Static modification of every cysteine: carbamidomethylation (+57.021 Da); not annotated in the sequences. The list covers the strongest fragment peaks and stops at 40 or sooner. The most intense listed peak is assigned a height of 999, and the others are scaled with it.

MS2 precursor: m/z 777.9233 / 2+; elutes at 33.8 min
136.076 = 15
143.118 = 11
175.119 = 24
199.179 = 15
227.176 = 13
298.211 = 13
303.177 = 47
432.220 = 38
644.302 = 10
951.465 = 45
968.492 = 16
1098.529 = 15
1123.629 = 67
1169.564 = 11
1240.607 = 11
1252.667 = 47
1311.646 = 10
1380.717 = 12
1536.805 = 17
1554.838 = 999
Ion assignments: 175.119 y1+; 303.177 y2+; 432.220 y3+; 644.302 y5+; 968.492 y8+; 227.176 b2+; 298.211 b3+; 1123.629 b11+; 1252.667 b12+; 1380.717 b13+; 951.465 y8-NH3+; 1098.529 y9-NH3+; 1169.564 y10-NH3+; 1240.607 y11-NH3+; 1311.646 y12-NH3+; 199.179 a2+; 1554.838 p+
Sequences that fit:
  ILAAAFPARPDEQR - 0.99
Mods: none
Formula: C69H111N21O20
Monoisotopic mass: 1553.8314 Da
Error: +0.4 ppm
Explained intensity: 97%
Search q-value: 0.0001
Source protein: Tensin-2 (TNS2, Q63HR2)
Residues: 140-153

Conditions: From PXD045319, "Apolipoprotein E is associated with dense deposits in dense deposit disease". Sampled organism(s): Homo sapiens. Sample conditions: material: laser-microdissected glomeruli (FFPE kidney biopsy). Digestion: trypsin.